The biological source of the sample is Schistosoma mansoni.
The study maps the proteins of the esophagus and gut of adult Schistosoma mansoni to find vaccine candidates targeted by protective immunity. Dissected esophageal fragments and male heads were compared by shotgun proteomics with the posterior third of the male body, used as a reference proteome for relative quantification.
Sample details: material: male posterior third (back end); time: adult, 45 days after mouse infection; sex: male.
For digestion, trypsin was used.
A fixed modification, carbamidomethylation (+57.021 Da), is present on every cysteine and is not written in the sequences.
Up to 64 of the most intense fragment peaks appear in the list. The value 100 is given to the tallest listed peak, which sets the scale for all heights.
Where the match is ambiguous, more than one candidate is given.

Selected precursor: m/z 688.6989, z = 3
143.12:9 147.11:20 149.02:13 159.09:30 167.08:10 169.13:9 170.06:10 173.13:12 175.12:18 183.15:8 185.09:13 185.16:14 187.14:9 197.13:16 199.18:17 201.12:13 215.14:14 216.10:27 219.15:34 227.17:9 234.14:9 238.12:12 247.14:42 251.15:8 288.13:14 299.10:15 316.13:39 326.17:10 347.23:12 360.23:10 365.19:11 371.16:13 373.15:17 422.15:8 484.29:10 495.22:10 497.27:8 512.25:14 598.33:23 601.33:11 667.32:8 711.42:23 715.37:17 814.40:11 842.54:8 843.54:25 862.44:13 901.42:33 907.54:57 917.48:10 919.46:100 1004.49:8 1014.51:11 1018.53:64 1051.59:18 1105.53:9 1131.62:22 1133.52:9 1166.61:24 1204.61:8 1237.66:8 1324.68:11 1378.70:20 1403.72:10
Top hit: WELTIPSAN[Deamidated]GSPVINHLSK (99%)
Modified residues: deamidation on N9
Molecular formula: C93H146N24O29
Mass error: +3.0 ppm
Bond coverage: 12 of 18
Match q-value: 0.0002
Neutral mass: 2063.075 Da
Peaks accounted for: y1 = 147.11, immonium W = 159.09, y2 = 234.14, a2 = 288.13, b2 = 316.13, y3 = 347.23, int(INH) = 365.19, int(PSAN[Deamidated]) = 371.16, y4 = 484.29, b4-H2O = 512.25, y5 = 598.33, y6 = 711.42, y8 = 907.54, y10 = 1051.59, y11 = 1166.61, y12 = 1237.66, y13 = 1324.68, y14-H2O = 1403.72